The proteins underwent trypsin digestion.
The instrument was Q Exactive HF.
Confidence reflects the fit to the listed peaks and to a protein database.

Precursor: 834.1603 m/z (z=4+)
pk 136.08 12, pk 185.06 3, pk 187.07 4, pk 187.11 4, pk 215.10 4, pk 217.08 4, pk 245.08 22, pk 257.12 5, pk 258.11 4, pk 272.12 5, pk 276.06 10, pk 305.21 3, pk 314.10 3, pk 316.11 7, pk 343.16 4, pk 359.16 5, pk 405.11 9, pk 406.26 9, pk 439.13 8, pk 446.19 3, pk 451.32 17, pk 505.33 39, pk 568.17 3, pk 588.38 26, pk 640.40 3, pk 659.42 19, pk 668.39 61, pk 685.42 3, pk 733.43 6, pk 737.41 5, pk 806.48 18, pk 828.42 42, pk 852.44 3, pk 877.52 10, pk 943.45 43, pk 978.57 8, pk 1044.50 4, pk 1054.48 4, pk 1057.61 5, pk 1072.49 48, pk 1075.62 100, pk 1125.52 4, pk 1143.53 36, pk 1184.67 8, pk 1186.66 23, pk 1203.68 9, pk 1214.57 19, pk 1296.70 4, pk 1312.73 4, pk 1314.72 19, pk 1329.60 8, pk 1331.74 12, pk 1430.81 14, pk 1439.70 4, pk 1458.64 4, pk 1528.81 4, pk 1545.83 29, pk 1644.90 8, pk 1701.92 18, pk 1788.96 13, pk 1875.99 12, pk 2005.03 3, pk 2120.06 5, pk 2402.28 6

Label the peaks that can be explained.
451.32: y1 +K(+304.21), 588.38: y2 +H, 659.42: y3 +A, 806.48: y4 +F, 877.52: y5 +A, 978.57: y6 +T, 1075.62: y7 +P, 1203.68: y8 +Q, 1331.74: y9 +Q, 1430.81: y10 +V, 1545.83: y11 +D, 1644.90: y12 +V, 1701.92: y13 +G, 1788.96: y14 +S, 1875.99: y15 +S, 2005.03: y16 +E, 2120.06: y17 +D, 406.26: b1 +(+304.21)-T, 505.33: b2 +V, 668.39: b3 +Y, 828.42: b4 +C(+57.02), 943.45: b5 +D, 1072.49: b6 +E, 1143.53: b7 +A, 1214.57: b8 +A, 1329.60: b9 +D, 1458.64: b10 +E, 1057.61: y7-H2O, 1186.66: y8-NH3, 1314.72: y9-NH3, 1528.81: y11-NH3, 1054.48: b6-H2O, 1125.52: b7-H2O, 640.40: a3, 1044.50: a6, 187.07: int AD, 187.11: int VD-CO, 215.10: int VD, 217.08: int ES, 245.08: int DE, 257.12: int QQ, 258.11: int AAD, 272.12: int EAA, 276.06: int C(+57.02)D, 316.11: int DEA, 343.16: int DVQ, 359.16: int SGVD, 405.11: int C(+57.02)DE, 439.13: int YC(+57.02)D, 568.17: int YC(+57.02)DE, 136.08: immonium Y, 305.21: cleaved tag

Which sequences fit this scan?
(+304.21)-TVYC(+57.02)DEAADESSGVDVQQPTAFAHK(+304.21), confident

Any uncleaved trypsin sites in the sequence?
None.

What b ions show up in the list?
b1, b2, b3, b4, b5, b6, b7, b8, b9 and b10.

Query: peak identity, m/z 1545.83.
That peak, m/z 1545.83, is y11: the last 11 residues (DVQQPTAFAHK), charge 1+.